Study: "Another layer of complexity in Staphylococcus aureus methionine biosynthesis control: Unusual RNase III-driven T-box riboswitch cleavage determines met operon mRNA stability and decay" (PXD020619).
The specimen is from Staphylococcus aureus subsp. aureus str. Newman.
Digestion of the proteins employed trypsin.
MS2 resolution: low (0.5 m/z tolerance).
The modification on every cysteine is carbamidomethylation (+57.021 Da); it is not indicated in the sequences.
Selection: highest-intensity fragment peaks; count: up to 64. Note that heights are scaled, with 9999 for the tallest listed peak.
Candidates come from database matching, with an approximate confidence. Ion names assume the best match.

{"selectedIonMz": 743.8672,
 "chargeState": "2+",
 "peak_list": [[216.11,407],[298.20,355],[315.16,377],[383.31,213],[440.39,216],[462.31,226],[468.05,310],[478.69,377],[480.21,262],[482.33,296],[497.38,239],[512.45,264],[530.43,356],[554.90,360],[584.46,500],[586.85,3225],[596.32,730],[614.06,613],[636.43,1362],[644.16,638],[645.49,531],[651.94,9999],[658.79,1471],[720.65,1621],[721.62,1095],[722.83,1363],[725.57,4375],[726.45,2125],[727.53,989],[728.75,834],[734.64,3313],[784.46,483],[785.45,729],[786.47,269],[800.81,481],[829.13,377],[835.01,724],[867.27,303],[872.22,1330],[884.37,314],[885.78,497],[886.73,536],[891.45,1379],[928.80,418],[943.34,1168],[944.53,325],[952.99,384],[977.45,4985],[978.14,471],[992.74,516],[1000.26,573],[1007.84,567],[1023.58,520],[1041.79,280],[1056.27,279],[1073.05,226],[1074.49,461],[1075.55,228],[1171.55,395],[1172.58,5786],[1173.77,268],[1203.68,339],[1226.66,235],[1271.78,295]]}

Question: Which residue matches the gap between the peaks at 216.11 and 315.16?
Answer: The gap equals 99.05 and corresponds to valine (V), which has a residue mass of 99.07.

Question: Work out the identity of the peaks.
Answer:
- 383.31: y3
- 440.39: y4
- 497.38: y5
- 584.46: y6
- 891.45: y8
- 1172.58: y11
- 586.85: y11++
- 1271.78: y12
- 636.43: y12++
- 216.11: b2
- 315.16: b3
- 596.32: b6
- 480.21: y5-NH3
- 298.20: b3-NH3
- 725.57: b7-H2O
- 734.64: precursor-H2O++
- 726.45: b7-H2O 13C
- 1173.77: y11 13C

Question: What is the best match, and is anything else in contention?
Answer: TNVPAIFCSGGPMK(+8) (99%)